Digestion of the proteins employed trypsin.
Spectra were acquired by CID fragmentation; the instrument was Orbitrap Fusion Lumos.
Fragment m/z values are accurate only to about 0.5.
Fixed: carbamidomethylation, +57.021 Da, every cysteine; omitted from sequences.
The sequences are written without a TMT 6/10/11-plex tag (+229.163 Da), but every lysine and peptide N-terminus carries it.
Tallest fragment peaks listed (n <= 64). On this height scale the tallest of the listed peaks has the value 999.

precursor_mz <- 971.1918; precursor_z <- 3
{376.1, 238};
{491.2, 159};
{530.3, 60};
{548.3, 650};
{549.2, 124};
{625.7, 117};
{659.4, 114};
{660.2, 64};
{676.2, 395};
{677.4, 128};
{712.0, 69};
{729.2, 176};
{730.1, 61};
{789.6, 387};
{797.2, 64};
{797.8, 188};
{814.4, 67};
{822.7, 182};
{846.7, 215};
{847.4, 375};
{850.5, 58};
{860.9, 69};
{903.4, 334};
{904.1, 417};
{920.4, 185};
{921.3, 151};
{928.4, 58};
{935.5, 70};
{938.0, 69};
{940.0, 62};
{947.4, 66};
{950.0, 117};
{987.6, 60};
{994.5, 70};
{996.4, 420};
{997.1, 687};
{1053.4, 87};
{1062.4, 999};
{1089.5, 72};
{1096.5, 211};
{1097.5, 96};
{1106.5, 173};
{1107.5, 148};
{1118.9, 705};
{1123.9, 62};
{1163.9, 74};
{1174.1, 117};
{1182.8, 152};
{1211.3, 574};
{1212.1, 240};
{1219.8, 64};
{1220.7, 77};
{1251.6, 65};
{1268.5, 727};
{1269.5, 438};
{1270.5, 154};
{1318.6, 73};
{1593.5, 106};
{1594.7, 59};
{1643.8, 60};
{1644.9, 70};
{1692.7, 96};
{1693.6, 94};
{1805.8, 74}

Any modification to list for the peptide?
No, nothing to report.

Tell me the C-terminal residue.
Lysine [K].

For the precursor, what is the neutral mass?
Evaluating 3 × (m/z − 1.00728) gives 2910.554 Da.

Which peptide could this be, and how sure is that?
ALADEPQNSLPDIVIWMLQGDK
P(correct): 0.99

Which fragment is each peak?
376.1,y_1
491.2,y_2
530.3,y_3-18
548.3,y_3
549.2,y_3 isotope
676.2,y_4
677.4,y_4 isotope
729.2,b_5
730.1,b_5 isotope
797.8,b_13^2+
822.7,y_12^2+
847.4,b_14^2+
903.4,b_15^2+
920.4,y_6
987.6,b_16-18^2+
996.4,b_16^2+
1053.4,b_17-18^2+ or b_17-17^2+
1062.4,b_17^2+
1089.5,y_7-17
1106.5,y_7
1107.5,y_7 isotope
1118.9,b_18^2+
1182.8,b_19^2+
1211.3,b_20^2+
1251.6,b_10-17
1268.5,b_10 or b_21^2+
1318.6,y_9
1643.8,y_12
1644.9,y_12 isotope
1692.7,b_14
1693.6,b_14 isotope
1805.8,b_15